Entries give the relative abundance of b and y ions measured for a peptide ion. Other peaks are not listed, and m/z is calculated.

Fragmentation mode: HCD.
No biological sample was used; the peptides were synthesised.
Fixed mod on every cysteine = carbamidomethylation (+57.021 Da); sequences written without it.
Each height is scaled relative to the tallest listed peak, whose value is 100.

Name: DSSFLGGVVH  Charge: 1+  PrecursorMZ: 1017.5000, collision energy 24
156.077,29 [y1]
255.145,73 [y2]
290.098,2 [b3]
354.214,18 [y3]
411.235,28 [y4]
437.167,12 [b4]
468.257,68 [y5]
550.251,20 [b5]
581.341,28 [y6]
607.272,8 [b6]
664.294,36 [b7]
728.409,10 [y7]
763.362,100 [b8]
815.441,11 [y8]
862.430,65 [b9]
902.473,41 [y9]

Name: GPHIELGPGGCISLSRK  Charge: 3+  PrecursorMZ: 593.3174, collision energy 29
147.113,39 [y1]
155.081,21 [b2]
292.140,30 [b3]
295.685,16 [y5^2+]
352.227,13 [y6^2+]
390.246,12 [y3]
405.224,13 [b4]
429.727,9 [b9^2+]
432.242,13 [y7^2+]
458.238,14 [b10^2+]
460.753,11 [y8^2+]
503.330,19 [y4]
534.267,16 [b5]
537.790,34 [y10^2+]
566.301,55 [y11^2+]
590.362,100 [y5]
594.795,9 [b12^2+]
622.843,26 [y12^2+]
647.351,20 [b6]
687.364,41 [y13^2+]
703.446,34 [y6]
743.906,28 [y14^2+]
812.435,28 [y15^2+]
863.477,15 [y7]
915.468,18 [b10]
977.520,10 [y9]

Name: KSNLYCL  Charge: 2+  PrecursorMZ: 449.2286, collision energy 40
132.102,93 [y1]
216.134,13 [b2]
292.133,98 [y2]
330.177,33 [b3]
443.261,100 [b4]
606.325,47 [b5]
766.355,5 [b6]

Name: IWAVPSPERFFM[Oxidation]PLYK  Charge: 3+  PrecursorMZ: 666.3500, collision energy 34
147.113,17 [y1]
300.171,78 [b2]
310.176,40 [y2]
371.208,58 [b3]
423.260,2 [y3]
470.276,3 [b4]
520.313,26 [y4]
559.297,2 [y8^2+]
667.348,6 [y5]
672.344,11 [y10^2+]
715.860,3 [y11^2+]
751.414,1 [b7]
764.387,100 [y12^2+]
813.921,14 [y13^2+]
814.417,15 [y6]
844.437,1 [b14^2+]
849.440,36 [y14^2+]
942.479,7 [y15^2+]
961.485,2 [y7]
1117.586,1 [y8]
1343.682,5 [y10]
1430.714,2 [y11]
1527.766,7 [y12]

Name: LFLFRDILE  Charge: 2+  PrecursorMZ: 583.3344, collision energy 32
148.060,16 [y1]
261.160,20 [b2]
374.244,2 [b3]
396.716,2 [y6^2+]
396.724,2 [b6^2+]
453.258,1 [y7^2+]
453.266,1 [b7^2+]
645.357,10 [y5]
677.413,1 [b5]
792.425,45 [y6]
792.440,45 [b6]
905.509,100 [y7]
905.524,100 [b7]
1018.608,12 [b8]
1052.578,17 [y8]